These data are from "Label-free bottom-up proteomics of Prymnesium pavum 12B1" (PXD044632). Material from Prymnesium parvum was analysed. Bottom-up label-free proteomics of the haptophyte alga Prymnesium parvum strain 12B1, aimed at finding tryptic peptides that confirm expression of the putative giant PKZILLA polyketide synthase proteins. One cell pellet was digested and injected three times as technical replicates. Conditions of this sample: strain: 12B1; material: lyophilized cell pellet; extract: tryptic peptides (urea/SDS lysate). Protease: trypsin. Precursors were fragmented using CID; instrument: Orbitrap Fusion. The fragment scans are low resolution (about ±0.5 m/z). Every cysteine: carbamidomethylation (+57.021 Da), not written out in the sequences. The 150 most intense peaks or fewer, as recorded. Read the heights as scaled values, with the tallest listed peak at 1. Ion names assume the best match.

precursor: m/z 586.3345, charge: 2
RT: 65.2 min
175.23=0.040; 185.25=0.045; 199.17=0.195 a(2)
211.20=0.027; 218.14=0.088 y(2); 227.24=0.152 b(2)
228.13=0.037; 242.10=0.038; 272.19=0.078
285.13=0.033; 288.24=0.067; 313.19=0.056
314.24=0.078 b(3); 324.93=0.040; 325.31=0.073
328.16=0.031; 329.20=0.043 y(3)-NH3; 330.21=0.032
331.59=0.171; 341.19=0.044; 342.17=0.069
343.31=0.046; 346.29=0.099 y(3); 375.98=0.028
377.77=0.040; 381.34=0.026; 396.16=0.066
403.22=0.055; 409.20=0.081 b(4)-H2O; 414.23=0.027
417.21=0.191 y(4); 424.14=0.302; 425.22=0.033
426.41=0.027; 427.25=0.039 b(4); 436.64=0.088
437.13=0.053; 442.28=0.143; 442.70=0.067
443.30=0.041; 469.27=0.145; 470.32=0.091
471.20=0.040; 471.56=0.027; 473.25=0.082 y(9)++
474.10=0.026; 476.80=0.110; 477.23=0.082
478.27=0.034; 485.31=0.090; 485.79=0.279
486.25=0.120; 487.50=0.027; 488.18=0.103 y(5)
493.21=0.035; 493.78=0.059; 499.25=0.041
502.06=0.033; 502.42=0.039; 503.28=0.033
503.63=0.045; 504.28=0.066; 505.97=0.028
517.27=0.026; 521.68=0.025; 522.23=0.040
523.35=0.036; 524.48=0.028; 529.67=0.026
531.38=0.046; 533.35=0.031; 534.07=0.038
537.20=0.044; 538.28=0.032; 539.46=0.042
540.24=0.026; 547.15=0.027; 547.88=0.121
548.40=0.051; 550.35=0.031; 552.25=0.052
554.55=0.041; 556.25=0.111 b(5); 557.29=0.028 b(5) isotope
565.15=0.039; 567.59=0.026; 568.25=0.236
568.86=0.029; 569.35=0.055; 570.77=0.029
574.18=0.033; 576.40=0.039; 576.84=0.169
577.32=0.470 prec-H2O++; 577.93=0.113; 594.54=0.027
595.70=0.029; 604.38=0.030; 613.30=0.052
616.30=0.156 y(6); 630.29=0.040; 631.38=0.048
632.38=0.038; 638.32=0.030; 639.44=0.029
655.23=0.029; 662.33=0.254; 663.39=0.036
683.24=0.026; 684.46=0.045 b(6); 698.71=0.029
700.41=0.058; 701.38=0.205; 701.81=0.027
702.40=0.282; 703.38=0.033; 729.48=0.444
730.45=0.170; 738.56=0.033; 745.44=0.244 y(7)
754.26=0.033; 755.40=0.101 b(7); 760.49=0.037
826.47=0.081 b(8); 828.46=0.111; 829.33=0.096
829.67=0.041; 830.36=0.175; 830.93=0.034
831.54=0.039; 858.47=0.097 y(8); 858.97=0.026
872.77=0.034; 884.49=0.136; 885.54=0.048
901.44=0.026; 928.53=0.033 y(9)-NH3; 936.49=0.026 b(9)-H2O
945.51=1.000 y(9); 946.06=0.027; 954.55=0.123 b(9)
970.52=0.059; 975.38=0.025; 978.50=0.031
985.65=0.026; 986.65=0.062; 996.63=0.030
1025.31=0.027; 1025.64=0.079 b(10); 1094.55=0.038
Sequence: LISLEQAAQAK (high, 99%)
Calculated mass: 1170.6608 Da; Bonds covered: 9 of 10; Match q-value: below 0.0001; Taxon: Prymnesium parvum; Measured neutral mass: 1170.654 Da; Residues whose order the peaks leave open: none